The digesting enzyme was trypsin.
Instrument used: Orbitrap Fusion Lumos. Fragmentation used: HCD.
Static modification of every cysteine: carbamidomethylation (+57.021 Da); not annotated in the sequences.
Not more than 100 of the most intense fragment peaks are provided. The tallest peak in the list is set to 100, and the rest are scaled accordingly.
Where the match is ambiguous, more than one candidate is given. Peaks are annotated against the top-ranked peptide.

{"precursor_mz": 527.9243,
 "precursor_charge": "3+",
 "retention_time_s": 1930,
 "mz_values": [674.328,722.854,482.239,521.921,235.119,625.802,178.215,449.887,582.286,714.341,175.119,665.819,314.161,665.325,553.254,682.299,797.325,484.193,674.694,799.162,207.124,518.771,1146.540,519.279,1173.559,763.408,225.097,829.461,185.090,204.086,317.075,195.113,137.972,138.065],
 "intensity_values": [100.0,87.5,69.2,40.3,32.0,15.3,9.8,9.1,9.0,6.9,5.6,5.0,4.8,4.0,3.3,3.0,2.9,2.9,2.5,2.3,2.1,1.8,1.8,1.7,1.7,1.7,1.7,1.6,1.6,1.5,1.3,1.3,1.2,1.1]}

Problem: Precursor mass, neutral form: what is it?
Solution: Neutral mass: 1580.751 Da; formula: (m/z − 1.00728) × 3.

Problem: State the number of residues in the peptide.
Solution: Its length is 13 residues.

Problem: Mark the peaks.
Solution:
175.119 y1 +R
553.254 y4 +CFA
682.299 y5 +E
797.325 y6 +D
582.286 y9++ +PIR
625.802 y10++ +S
674.328 y11++ +P
449.887 y11+++
722.854 y12++ +P
482.239 y12+++
235.119 b2 +HP
1146.540 y9-NH3
665.325 y11-H2O++
665.819 y11-NH3++
714.341 y12-NH3++
314.161 b3-H2O
207.124 a2
521.921 parent-H2O+++
185.090 int. PS
195.113 int. PP

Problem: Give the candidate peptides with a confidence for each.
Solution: HPPSPIRDECFAR - confident